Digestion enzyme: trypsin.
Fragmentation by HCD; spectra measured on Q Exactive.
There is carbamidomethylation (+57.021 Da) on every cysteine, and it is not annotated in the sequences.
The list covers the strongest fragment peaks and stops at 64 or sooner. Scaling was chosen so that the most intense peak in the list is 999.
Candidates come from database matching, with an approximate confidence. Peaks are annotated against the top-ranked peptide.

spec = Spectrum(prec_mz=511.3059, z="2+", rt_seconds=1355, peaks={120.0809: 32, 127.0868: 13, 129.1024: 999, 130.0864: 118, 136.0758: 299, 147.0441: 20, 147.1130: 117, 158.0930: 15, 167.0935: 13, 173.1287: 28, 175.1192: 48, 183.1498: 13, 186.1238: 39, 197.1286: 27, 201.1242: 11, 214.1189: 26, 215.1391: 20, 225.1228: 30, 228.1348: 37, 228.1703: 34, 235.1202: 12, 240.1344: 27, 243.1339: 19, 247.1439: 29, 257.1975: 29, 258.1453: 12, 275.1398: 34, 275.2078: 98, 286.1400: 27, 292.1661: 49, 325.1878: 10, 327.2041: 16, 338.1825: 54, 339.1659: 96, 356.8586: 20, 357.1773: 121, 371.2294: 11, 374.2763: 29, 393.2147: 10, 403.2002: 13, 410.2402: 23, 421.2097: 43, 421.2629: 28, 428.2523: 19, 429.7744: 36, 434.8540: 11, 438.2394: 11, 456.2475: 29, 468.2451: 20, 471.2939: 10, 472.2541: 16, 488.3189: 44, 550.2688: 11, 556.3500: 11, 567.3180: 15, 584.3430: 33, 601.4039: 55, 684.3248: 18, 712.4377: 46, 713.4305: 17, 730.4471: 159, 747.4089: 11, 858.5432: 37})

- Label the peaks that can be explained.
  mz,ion
147.1130,y1
275.2078,y2
374.2763,y3
488.3189,y4
601.4039,y5
730.4471,y6
858.5432,y7
429.7744,y7(2+)
292.1661,b2
421.2097,b3
747.4089,b6
129.1024,y1-18
130.0864,y1-17
257.1975,y2-18
471.2939,y4-17
712.4377,y6-18
421.2629,y7-17(2+)
275.1398,b2-17
403.2002,b3-18
393.2147,a3
327.2041,int. INV
339.1659,int. EIN-18
357.1773,int. EIN
371.2294,int. KEI
456.2475,int. EINV
136.0758,immonium Y

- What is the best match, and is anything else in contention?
  YKEINVKK (0.99)

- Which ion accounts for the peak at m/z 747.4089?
  m/z 747.4089 is b6: the first 6 residues (YKEINV), charge 1+.

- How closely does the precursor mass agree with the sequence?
  With a calculated m/z of 511.3057, the error comes to +0.5 ppm.

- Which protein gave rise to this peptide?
  Alpha-amylase family protein (TDE_0107, Q73RI1), residues 437 to 444.